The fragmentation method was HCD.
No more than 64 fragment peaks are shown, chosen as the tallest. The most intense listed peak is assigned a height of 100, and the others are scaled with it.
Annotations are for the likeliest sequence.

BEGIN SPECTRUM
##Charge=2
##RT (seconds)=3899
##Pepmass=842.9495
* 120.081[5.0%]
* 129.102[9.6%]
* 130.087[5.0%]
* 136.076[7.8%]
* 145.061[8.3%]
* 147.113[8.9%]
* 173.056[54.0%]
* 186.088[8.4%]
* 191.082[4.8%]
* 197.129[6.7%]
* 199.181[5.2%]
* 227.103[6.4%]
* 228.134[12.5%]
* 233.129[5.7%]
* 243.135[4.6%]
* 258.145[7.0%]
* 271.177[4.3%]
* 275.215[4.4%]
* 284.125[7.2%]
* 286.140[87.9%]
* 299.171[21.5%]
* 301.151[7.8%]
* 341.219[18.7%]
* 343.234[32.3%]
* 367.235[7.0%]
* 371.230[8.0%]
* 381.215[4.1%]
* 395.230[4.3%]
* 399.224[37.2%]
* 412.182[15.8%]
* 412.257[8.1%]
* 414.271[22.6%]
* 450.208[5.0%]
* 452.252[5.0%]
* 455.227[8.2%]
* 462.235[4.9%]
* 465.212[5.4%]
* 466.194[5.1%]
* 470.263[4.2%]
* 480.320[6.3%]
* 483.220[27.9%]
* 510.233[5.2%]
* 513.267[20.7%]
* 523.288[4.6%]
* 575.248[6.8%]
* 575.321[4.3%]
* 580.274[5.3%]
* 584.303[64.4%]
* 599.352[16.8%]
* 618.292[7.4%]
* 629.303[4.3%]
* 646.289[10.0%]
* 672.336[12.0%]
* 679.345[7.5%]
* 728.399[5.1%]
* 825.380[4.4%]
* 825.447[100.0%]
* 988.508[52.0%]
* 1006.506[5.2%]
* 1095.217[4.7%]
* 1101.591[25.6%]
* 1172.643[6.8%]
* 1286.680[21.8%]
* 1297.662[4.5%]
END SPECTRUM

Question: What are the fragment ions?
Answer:
y8: 825.447
b2: 286.140
b5: 584.303
b1: 173.056
y9: 988.508
b3: 399.224
y3: 343.234
int(PEGQA): 483.220
y10: 1101.591
y4: 414.271
y12: 1286.680
int(INA): 299.171
b4: 513.267
int(LIN): 341.219
y6: 599.352
int(PEGQ): 412.182
int(IN): 228.134
y1-18: 129.102
y1: 147.113
int(NA): 186.088
a1: 145.061
int(LINA): 412.257
a3: 371.230
imm. Y: 136.076
int(PEG): 284.125
a2: 258.145
int(PV): 197.129
int(PE): 227.103
int(PEGQAP): 580.274
y7: 728.399
y1-17: 130.087
int(NALY): 462.235
b3-18: 381.215

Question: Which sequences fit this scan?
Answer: [+43.0058]-ELINALYPEGQAPVK
Estimated confidence: 99%